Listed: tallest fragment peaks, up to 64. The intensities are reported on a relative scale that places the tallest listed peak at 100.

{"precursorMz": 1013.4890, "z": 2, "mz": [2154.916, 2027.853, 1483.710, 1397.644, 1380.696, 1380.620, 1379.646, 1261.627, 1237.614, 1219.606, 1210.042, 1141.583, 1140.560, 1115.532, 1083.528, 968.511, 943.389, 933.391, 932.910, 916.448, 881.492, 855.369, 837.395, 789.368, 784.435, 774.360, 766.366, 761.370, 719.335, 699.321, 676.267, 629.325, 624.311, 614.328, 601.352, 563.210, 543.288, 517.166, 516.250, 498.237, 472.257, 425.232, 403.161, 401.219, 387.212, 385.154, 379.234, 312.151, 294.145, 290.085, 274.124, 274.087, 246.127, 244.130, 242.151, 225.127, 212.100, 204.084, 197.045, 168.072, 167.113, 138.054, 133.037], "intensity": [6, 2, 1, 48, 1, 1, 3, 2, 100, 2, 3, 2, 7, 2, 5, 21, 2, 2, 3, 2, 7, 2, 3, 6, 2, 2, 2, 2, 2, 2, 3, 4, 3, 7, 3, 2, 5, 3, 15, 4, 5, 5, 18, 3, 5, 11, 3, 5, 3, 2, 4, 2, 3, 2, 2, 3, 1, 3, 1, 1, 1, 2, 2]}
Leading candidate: ELC(+57.02)LLC(+57.02)PGDSPAVAAAPER
Chance of being right: 99%
Other candidates: none
Chemical formula: C85H140N24O29S2; Matched intensity: 77%; Bond coverage: 13 of 18; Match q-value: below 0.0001; Residues whose order the peaks leave open: E1-C3, A12-V13, P17-R19
Peak labels: y3 +PER (401.219), y4 +A (472.257), y5 +A (543.288), y6 +A (614.328), y8 +AV (784.435), y9 +P (881.492), y10 +S (968.511), y11 +D (1083.528), y12 +G (1140.560), y13 +P (1237.614), y14 +C(+57.02) (1397.644), y14²⁺ (699.321), b3 +ELC(+57.02) (403.161), b4 +L (516.250), b5 +L (629.325), b6 +C(+57.02) (789.368), b14 (1483.710), y13-H2O (1219.606), y14-H2O (1379.646), y14-NH3 (1380.620), b2-H2O (225.127), b3-H2O (385.154), b4-H2O (498.237), a6 (761.370), internal AVA (242.151), internal LC(+57.02)-CO (246.127), internal LC(+57.02) (274.124)

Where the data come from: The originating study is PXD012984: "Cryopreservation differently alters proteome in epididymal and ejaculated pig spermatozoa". Species sampled: Sus scrofa domesticus. Sperm pellets extracted in urea/thiourea/CHAPS buffer, cleaned by 1D SDS-PAGE, in-gel trypsin digestion; nanoLC C18 180 min gradient on TripleTOF 5600, data-dependent acquisition for the spectral library and SWATH for quantification. Sample details: material: spermatozoa. The protease used was trypsin. The spectra were recorded on TripleTOF 5600.